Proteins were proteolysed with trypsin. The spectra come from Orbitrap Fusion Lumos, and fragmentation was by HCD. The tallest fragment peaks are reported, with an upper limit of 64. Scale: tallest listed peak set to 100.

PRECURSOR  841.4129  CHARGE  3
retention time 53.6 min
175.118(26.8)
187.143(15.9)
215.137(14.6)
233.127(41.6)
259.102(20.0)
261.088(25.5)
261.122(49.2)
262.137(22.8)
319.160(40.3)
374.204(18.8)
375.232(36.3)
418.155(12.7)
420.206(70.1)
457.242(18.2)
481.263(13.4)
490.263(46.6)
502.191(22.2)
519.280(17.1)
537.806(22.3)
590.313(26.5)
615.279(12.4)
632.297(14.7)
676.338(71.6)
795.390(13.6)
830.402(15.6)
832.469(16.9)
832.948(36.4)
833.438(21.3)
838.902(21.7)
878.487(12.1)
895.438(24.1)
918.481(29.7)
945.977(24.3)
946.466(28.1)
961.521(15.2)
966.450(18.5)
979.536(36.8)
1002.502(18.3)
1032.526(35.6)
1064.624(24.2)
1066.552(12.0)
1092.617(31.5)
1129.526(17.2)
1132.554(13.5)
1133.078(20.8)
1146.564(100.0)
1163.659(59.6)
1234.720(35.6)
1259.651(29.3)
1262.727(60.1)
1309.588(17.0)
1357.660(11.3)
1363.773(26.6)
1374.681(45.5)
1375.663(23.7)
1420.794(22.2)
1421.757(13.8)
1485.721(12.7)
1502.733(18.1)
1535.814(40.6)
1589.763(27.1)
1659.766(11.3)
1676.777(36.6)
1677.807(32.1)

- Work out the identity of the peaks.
  175.12 = y1, 187.14 = internal IT-CO, 215.14 = internal IT, 233.13 = internal PY-CO, 259.10 = b3, 261.12 = internal PY, 374.20 = internal PYI, 375.23 = y3, 418.16 = internal SSQD, 490.26 = y4, 502.19 = b5-NH3, 615.28 = b6-NH3, 632.30 = b6, 676.34 = y5, 795.39 = y12++, 830.40 = y13-NH3++, 838.90 = y13++, 895.44 = y14++, 918.48 = y6, 945.98 = y15++, 1002.50 = y16++, 1032.53 = y7, 1129.53 = y8-NH3, 1132.55 = y18++, 1146.56 = y8, 1259.65 = y9, 1357.66 = y10-NH3, 1374.68 = y10, 1485.72 = y11-NH3, 1502.73 = y11, 1589.76 = y12, 1659.77 = y13-NH3, 1676.78 = y13

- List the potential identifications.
  SGNPYITLSSQDINNK[GG]WDTVR, probability 99%